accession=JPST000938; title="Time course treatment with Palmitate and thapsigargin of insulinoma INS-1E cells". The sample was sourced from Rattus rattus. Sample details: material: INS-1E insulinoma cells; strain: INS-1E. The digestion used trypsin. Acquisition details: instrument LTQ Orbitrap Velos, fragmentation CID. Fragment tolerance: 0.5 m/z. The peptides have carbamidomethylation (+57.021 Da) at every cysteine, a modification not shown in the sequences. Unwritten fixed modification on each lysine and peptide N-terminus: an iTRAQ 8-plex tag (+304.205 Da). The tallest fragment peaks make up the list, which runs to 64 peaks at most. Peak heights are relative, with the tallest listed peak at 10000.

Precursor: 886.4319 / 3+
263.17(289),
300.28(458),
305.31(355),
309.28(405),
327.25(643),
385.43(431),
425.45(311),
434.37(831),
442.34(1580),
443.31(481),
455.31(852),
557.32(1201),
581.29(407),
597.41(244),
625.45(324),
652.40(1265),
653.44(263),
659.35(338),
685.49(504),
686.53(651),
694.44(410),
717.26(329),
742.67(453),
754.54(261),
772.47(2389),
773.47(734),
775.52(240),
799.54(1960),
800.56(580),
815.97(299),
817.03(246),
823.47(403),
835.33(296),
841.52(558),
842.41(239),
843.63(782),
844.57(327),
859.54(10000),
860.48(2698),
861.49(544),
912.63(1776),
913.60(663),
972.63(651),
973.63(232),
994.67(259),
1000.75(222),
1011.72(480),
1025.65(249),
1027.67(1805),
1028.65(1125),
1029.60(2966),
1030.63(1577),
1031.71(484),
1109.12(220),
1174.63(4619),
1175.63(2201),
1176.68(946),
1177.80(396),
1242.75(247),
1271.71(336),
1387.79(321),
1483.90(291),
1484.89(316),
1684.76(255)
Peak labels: 385.43 [y3 +PLR]; 442.34 [y4 +G]; 557.32 [y5 +D]; 685.49 [y6 +Q]; 772.47 [y7 +S]; 859.54 [y8 +S]; 972.63 [y9 +I]; 1029.60 [y10 +G]; 1483.90 [y15]; 815.97 [y16²⁺ +M(+15.99)]; 434.37 [b1 +E]; 581.29 [b2 +F]; 652.40 [b3 +A]; 799.54 [b4 +F]; 912.63 [b5 +L]; 1027.67 [b6 +D]; 1174.63 [b7 +M(+15.99)]; 843.63 [b13²⁺]; 754.54 [y7-H2O]; 841.52 [y8-H2O]; 994.67 [y19-H2O²⁺]; 443.31 [y4 M+1]; 653.44 [b3 M+1]; 773.47 [y7 M+1]; 800.56 [b4 M+1]; 842.41 [y8-H2O M+1]; 860.48 [y8 M+1]; 913.60 [b5 M+1]; 973.63 [y9 M+1]; 1028.65 [b6 M+1]; 1030.63 [y10 M+1]; 1175.63 [b7 M+1]; 1484.89 [y15 M+1]
Sequence: EFAFLDM(+15.99)PDGGQGISSQDGPLR
How sure: confident, 99%
Mods: oxidation on M7 | Formula: C108[13C]7H177N30[15N]O39S | Calculated mass: 2656.2746 Da | Intensity explained: 79% | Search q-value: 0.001 | Protein match: Gasdermin E (Gsdme, F1MAG0) | Residues: 262-283 | Neutral mass: 2656.274 Da | Order not fixed by the main ion series: P8-Q12, P20-R22